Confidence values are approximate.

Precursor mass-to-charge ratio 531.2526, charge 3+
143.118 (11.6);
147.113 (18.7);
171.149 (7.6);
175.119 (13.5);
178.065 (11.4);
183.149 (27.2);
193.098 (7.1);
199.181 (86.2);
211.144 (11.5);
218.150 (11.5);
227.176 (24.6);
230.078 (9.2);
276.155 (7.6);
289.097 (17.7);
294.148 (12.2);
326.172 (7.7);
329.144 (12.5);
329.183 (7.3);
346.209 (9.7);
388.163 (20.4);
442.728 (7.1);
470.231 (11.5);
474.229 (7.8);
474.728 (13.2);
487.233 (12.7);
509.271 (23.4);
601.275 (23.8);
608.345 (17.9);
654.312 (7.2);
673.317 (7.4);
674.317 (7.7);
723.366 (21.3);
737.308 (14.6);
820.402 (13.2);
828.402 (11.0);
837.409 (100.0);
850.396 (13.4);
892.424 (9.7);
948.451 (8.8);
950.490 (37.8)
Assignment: C[+57.0215]QVVYNGGIMGHEK
Est. probability: 99%
Mods: carbamidomethylation on C1; Monoisotopic mass: 1590.7283 Da; Explained intensity: 17%; Bonds covered: 8 of 13; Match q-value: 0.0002; From protein: Arsenite methyltransferase (As3mt, Q8VHT6)
Peak annotations: y1 (147.113) | y2 (276.155) | b2 (289.097) | b3 (388.163) | y4 (470.231) | b4 (487.233) | y5 (601.275) | y8 (828.402)

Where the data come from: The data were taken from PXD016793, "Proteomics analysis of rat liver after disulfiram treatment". Sample organism: Rattus norvegicus. Proteins were cut into peptides with trypsin. The mass spectrometer used was Q Exactive, with HCD as the fragmentation method.